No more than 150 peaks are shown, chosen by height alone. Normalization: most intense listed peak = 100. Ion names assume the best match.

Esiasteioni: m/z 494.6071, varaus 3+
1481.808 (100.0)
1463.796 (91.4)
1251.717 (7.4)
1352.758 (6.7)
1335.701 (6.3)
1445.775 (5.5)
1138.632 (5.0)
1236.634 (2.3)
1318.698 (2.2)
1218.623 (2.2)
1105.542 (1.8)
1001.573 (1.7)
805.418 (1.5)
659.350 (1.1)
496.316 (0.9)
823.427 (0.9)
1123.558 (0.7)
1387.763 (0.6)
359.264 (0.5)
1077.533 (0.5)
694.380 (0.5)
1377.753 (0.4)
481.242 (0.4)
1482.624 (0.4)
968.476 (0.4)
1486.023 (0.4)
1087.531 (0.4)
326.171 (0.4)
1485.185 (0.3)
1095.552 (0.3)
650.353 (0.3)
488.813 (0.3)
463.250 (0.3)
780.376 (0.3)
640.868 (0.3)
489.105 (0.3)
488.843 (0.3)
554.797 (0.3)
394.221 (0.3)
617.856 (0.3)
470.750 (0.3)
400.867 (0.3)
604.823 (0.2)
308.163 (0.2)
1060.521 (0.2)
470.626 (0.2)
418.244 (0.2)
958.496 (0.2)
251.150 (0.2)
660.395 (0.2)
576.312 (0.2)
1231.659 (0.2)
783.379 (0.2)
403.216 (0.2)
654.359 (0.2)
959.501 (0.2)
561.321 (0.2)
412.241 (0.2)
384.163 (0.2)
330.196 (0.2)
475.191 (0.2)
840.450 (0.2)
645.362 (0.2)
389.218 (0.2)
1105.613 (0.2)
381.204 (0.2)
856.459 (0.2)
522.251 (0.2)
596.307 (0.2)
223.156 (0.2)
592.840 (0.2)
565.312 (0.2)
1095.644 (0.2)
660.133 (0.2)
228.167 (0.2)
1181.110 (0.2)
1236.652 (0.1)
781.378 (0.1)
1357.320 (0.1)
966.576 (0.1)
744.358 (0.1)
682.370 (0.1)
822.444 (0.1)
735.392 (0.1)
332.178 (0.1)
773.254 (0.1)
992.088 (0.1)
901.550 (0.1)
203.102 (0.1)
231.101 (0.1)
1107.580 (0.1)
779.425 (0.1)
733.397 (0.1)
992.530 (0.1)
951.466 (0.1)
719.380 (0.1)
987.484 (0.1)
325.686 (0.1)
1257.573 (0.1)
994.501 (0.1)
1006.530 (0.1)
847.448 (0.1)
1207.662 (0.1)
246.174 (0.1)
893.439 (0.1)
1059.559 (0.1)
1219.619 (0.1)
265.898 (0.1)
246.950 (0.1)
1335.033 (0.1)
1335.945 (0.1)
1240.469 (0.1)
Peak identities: 203.102 a_2, 326.171 b_3-H2O, 330.196 y_5++, 359.264 y_3, 394.221 y_6++, 403.216 b_6-H2O++, 481.242 b_4, 659.350 b_10-H2O++, 805.418 b_6-H2O, 823.427 b_6, 968.476 b_7-H2O, 1001.573 y_7, 1095.552 a_8, 1105.542 b_8-H2O, 1123.558 b_8, 1138.632 y_8, 1218.623 b_9-H2O, 1219.619 b_9-H2O 13C, 1236.634 b_9, 1251.717 y_9, 1335.701 b_10, 1352.758 y_10, 1481.808 precursor
Likeliest peptide: ETLHK[+86.0368]QYHLVK (0.85); anything else (0.15)
Elemental formula: C68H108N18O19 | Calculated monoisotopic mass: 1480.8038 Da | Precursor mass error: -2.9 ppm | Explained intensity: 55% | Backbone bonds with an ion: 9 of 10 | Source protein: Legumain (Lgmn, O89017) | Location: 251-261 | Neutral mass: 1480.799 Da | Order not shown by the fragments: Y7-H8

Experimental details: The sample was prepared from Mus musculus. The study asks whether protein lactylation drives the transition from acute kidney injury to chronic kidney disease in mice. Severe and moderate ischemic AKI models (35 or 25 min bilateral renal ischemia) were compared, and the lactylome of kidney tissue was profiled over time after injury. The sample: material: kidney. Protease for the digest: trypsin. The mass spectrometer used for acquisition was timsTOF Pro. Processing: isotope clusters collapsed and converted to charge 1; other peaks left as measured.